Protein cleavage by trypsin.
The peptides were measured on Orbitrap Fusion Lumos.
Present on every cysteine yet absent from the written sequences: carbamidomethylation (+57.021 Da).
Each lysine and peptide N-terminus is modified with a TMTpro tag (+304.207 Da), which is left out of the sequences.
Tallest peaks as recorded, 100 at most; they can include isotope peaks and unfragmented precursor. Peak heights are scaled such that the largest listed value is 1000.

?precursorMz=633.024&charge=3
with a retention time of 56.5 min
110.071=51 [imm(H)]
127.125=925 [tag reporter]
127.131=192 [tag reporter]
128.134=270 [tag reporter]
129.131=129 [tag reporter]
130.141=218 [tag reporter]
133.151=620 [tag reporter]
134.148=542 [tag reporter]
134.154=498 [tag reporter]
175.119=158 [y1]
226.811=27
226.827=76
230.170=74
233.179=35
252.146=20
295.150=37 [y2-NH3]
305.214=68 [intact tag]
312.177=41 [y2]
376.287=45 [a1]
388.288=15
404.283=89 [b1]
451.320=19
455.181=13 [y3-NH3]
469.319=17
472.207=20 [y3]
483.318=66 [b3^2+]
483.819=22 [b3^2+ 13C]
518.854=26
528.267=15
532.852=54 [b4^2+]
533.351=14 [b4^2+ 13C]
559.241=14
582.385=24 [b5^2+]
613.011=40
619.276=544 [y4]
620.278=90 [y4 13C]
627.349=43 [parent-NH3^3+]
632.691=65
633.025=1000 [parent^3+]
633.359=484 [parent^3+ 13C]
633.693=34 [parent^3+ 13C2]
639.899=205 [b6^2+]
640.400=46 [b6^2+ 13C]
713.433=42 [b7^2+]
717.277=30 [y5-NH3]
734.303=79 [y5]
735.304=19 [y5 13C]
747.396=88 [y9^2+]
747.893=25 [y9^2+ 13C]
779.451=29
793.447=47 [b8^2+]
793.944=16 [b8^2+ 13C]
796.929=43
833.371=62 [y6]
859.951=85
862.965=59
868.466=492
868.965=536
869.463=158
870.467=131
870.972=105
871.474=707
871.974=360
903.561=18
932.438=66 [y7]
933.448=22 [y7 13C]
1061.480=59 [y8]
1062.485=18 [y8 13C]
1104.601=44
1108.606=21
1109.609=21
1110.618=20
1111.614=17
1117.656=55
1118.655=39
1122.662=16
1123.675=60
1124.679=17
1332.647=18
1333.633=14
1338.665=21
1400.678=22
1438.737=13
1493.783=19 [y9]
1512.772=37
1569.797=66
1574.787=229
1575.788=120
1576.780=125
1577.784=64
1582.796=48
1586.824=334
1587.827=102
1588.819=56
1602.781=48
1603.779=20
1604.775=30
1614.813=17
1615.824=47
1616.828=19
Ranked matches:
1) VKEVVDFCHR, probability 99%
Modified residues: only the fixed ones | Elemental formula: C72[13C]14H139N19[15N]4O22S | Monoisotopic mass: 1896.0537 Da | Explained intensity: 59% | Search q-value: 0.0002 | Measured neutral mass: 1896.050 Da | Residues whose order the peaks leave open: none